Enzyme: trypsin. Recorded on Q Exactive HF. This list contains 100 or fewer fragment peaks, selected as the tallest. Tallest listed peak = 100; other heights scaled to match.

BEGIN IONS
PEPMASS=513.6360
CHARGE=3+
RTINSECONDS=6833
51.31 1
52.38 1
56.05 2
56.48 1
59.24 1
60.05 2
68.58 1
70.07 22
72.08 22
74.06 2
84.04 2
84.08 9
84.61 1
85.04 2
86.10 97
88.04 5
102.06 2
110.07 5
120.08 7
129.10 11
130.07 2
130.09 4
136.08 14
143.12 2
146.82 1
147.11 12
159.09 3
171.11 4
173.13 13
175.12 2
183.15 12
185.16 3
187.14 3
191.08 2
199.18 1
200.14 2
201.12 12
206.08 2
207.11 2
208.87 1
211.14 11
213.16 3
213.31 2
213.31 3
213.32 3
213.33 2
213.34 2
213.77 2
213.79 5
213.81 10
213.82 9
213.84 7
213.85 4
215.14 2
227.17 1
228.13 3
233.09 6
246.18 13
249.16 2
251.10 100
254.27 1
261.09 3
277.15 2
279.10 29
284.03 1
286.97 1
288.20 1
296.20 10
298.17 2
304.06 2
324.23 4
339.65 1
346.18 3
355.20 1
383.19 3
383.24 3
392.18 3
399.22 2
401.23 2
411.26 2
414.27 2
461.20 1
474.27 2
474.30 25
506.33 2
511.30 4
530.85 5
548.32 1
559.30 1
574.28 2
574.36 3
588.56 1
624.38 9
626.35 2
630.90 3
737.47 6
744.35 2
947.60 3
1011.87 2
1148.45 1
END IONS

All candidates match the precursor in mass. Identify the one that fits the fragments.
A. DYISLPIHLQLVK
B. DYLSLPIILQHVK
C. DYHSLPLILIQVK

Choice B (DYLSLPIILQHVK).

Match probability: 0.99
Fragment ions:
m/z 147.11: y1+
m/z 74.06: y1++
m/z 246.18: y2+
m/z 383.24: y3+
m/z 511.30: y4+
m/z 624.38: y5+
m/z 737.47: y6+
m/z 947.60: y8+
m/z 474.30: y8++
m/z 530.85: y9++
m/z 574.36: y10++
m/z 630.90: y11++
m/z 279.10: b2+
m/z 392.18: b3+
m/z 129.10: y1-H2O+
m/z 130.09: y1-NH3+
m/z 261.09: b2-H2O+
m/z 461.20: b4-H2O+
m/z 574.28: b5-H2O+
m/z 88.04: a1+
m/z 251.10: a2+
m/z 173.13: internal-LS-CO
m/z 183.15: internal-LP-CO
m/z 199.18: internal-II-CO
m/z 201.12: internal-LS
m/z 211.14: internal-LP
m/z 227.17: internal-II
m/z 249.16: internal-YL-CO
m/z 277.15: internal-YL
m/z 298.17: internal-SLP
m/z 324.23: internal-LPI
m/z 411.26: internal-LSLP
m/z 60.05: imm S
m/z 70.07: imm P
m/z 72.08: imm V
m/z 84.04: imm Q-NH3
m/z 84.08: imm K-NH3
m/z 86.10: imm L/I
m/z 110.07: imm H
m/z 136.08: imm Y